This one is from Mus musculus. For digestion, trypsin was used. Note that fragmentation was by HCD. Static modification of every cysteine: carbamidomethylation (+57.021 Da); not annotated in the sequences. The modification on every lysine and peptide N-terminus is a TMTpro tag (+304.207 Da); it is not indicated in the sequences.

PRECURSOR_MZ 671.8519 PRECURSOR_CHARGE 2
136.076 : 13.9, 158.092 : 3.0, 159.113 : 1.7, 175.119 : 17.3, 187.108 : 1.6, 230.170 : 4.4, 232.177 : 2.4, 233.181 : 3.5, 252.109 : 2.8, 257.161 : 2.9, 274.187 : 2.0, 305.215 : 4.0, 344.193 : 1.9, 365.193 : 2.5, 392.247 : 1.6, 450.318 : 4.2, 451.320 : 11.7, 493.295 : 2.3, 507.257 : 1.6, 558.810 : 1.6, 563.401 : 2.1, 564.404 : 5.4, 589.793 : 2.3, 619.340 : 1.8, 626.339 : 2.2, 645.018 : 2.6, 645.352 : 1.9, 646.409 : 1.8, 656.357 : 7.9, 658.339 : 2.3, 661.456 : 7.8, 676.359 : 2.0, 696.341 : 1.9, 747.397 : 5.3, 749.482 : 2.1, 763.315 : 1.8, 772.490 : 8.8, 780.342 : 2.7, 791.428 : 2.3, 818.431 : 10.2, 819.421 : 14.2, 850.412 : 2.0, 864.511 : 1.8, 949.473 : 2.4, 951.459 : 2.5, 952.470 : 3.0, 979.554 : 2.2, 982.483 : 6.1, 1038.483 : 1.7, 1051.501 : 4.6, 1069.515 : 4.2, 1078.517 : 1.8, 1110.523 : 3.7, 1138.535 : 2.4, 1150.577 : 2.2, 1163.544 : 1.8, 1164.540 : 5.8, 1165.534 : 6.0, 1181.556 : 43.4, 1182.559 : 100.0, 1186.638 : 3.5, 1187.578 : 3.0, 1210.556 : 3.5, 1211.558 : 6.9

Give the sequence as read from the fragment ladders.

A precursor at m/z 671.8519 with charge 2+ means a neutral mass of 1341.689 Da.

y series (read from the C-terminus; start 19.018, water plus a proton):
y1 175.119: +156.101 = R
y2 274.187: +99.068 = V
y ion 850.412: +576.225 = a gap that this step does not resolve
y ion 951.459: +101.047 = T
Final y -> MH+: 391.24 = S with the terminal +304.21

Starting from a proton (1.007), the b series reads from the N-terminus:
b1 392.247: +391.240 = S with the terminal +304.21
b2 493.295: +101.048 = T
b3 656.357: +163.062 = Y
b4 819.421: +163.064 = Y
b5 982.483: +163.062 = Y
b6 1069.515: +87.032 = S
From the end of the b ladder to the whole peptide (MH+, less water): 255.17 = a gap, perhaps R + V

Match = STYYYSVR, mass (calc.) = 1341.689 Da.

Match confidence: 0.99
Annotated peaks: immonium Y = 136.076, y1-NH3 = 158.092, y1 = 175.119, y2-NH3 = 257.161, y2 = 274.187, whole tag = 305.215, y3-NH3 = 344.193, b1 = 392.247, b2 = 493.295, y4-NH3 = 507.257, b3 = 656.357, a4 = 791.428, b4 = 819.421, y6 = 850.412, y7 = 951.459, y7 M+1 = 952.470, b5 = 982.483, b6-H2O = 1051.501, b6 = 1069.515, b7-H2O = 1150.577